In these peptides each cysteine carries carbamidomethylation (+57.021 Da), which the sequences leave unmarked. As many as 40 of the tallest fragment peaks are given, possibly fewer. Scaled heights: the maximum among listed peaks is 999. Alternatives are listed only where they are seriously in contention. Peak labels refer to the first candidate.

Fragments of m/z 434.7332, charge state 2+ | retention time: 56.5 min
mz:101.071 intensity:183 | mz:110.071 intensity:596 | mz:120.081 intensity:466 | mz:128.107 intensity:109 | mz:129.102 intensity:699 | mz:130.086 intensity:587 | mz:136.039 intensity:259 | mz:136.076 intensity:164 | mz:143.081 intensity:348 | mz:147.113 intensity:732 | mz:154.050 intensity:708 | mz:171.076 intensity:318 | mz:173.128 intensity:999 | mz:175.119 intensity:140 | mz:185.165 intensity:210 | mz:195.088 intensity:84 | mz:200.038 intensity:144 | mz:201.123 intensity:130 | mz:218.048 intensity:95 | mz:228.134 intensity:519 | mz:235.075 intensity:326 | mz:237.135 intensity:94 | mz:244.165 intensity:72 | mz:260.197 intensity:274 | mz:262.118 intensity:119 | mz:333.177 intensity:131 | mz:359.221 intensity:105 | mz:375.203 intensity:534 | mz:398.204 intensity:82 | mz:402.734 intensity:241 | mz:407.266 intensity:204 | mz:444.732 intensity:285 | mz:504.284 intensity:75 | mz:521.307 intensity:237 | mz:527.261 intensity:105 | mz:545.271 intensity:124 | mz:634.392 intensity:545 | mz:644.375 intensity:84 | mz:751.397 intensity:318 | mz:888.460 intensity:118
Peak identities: {"120.081": "immonium F", "129.102": "y1-H2O", "130.086": "y1-NH3", "147.113": "y1", "171.076": "b2-CH4SO", "235.075": "b2", "260.197": "y2", "375.203": "int LNF", "398.204": "b4-CH4SO", "402.734": "precursor-CH4SO^2+", "407.266": "y3", "504.284": "y4-NH3", "521.307": "y4", "545.271": "b5-CH4SO", "634.392": "y5"}
Leading candidate: SM[+15.9949]LNFLK
Assignment confidence: very high
Next best: none
Molecular formula: C39H65N9O11S
Matched intensity: 47%
Bond coverage: 5 of 6
Species: Homo sapiens
Neutral mass: 867.452 Da
Stretches of unproven order: S1-M2

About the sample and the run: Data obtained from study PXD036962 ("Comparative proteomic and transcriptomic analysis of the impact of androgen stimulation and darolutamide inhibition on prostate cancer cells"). The sample was sourced from Homo sapiens. Sample conditions: strain: VCaP; material: prostate cancer cell line. The digest was prepared with trypsin. Fragment spectra were generated by HCD and measured on Q Exactive Plus.